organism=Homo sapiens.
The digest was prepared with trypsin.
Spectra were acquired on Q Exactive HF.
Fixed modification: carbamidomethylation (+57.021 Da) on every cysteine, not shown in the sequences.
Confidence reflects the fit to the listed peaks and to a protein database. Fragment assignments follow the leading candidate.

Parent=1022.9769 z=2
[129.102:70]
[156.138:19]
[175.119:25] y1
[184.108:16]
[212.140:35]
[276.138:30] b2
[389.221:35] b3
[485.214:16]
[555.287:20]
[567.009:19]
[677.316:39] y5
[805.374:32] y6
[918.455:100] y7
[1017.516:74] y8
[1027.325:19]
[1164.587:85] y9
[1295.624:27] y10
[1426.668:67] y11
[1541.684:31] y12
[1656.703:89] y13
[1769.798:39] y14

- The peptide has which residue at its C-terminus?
  R (arginine).

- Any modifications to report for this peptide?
  Yes, the peptide has oxidation on M1.

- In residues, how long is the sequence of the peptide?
  16 amino acid residues.

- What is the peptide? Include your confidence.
  M[Oxidation]KIDDMMFVLQGQWMR [99%]